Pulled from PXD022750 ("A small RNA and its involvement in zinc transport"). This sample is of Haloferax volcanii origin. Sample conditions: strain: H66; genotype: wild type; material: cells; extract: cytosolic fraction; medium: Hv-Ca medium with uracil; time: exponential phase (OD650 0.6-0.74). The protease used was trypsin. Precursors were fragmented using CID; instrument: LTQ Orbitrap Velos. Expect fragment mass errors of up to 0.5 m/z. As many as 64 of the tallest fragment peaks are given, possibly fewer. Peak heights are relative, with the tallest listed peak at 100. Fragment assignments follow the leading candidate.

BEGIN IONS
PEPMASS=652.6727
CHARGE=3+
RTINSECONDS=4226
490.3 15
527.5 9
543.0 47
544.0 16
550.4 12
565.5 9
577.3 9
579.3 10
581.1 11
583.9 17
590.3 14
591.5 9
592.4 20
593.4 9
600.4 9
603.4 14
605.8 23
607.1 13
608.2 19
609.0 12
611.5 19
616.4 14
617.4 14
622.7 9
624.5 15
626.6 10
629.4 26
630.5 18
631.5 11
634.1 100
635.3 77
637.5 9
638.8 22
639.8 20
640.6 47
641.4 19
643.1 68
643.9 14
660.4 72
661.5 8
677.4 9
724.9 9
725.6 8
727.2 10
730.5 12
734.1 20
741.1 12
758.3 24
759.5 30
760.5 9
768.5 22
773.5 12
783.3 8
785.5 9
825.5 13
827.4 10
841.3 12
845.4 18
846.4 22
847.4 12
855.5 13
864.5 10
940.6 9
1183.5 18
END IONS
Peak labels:
490.3	y_4
603.4	y_5 +I
660.4	y_6 +G
773.5	y_7 +I
565.5	y_10(2+) +LDQ
629.4	y_11(2+) +Q
864.5	y_16(2+)
600.4	b_6
827.4	b_8 +VQ
940.6	b_9 +L
1183.5	b_11 +DQ
592.4	b_11(2+)
677.4	b_13(2+) +IG
734.1	b_14(2+) +I
841.3	b_16(2+) +DV
661.5	y_6 13C
Peptide call: DLGANEVQLDQIGIDVTR 99%
Mods: none
Elemental formula: C82H138N24O31
Intensity explained: 22%
Cleavages seen: 10 of 17
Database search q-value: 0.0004
From protein: Uridylate kinase (pyrH, A0A558GF61)
Location: 57-74
Observed mass: 1954.996 Da
Residues whose order the peaks leave open: D1-L2, G3-E6, D10-Q11, D15-V16, T17-R18